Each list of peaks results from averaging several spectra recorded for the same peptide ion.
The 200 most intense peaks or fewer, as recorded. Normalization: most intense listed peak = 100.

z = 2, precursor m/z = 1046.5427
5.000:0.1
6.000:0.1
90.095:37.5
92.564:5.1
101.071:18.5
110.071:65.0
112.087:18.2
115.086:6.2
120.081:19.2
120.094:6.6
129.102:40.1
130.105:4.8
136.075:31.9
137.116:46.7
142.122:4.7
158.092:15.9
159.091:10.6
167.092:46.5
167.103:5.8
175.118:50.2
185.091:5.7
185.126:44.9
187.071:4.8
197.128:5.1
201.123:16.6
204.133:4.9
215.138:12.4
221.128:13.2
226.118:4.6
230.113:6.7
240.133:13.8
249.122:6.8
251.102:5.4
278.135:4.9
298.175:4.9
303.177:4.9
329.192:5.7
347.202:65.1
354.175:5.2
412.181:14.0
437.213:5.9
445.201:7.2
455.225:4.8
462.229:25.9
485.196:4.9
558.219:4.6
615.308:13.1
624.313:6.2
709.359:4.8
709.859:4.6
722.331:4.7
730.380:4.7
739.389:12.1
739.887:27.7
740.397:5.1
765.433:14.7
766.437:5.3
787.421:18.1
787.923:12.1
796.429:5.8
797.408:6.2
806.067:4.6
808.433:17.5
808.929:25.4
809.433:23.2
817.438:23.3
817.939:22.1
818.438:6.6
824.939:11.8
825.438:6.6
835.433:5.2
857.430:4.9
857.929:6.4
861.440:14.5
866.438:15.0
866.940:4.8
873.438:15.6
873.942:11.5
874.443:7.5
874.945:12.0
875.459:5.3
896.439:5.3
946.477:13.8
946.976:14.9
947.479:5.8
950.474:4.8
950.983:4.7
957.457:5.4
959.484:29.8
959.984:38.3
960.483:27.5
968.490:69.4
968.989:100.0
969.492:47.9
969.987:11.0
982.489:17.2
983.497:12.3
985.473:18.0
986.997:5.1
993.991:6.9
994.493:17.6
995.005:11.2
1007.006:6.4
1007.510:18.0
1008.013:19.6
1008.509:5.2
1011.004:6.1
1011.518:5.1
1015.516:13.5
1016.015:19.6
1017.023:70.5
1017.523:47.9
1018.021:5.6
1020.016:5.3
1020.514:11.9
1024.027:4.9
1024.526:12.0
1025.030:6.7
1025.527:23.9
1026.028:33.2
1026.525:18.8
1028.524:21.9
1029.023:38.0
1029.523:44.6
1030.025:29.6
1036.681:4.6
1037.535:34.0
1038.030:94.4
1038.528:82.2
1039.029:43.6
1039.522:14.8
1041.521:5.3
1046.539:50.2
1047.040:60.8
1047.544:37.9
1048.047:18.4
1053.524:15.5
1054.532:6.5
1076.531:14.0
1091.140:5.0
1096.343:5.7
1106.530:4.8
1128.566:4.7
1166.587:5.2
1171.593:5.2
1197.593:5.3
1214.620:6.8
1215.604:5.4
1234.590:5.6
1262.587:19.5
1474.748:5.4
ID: LTEDRFVSQGELVRDTAR, probability 99%
Modified residues: none
Formula: C88H146N28O31
Calculated monoisotopic mass: 2091.0709 Da
Bonds covered: 11 of 17
Taxon: Escherichia coli
Annotated peaks:
1038.030  precursor-NH3 2+
1038.528  precursor-NH3 2+ M+1
347.202  y3
1047.040  precursor 2+ M+1
175.118  y1
1046.539  precursor 2+
1039.029  precursor-NH3 2+ M+2
959.984  b17 2+ M+1
1047.544  precursor 2+ M+2
1037.535  precursor-H2O 2+
959.484  b17 2+
960.483  b17 2+ M+2
462.229  y4
808.929  y14-NH3 2+
817.438  y14 2+
809.433  y14-NH3 2+ M+1
817.939  y14 2+ M+1
1262.587  b11
120.081  F immonium
101.071  Q immonium
1048.047  precursor 2+ M+3
112.087  R-NH3 immonium
808.433  y14-H2O 2+
158.092  y1-NH3
873.438  b15 2+
866.438  y15-NH3 2+
1039.522  precursor-NH3 2+ M+3
861.440  b7
1076.531  b9
615.308  b5
215.138  b2
739.389  y13 2+
874.945  y15 2+
873.942  b15 2+ M+1
874.443  b15 2+ M+2
445.201  y4-NH3
818.438  y14 2+ M+2
329.192  y3-H2O
1234.590  a11
1474.748  b13
875.459  y15 2+ M+1
197.128  b2-H2O
866.940  y15-NH3 2+ M+1
950.474  b17-H2O 2+
950.983  b17-H2O 2+ M+1
730.380  y13-H2O 2+

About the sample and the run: Sample species: Escherichia coli. Ions fragmented via HCD.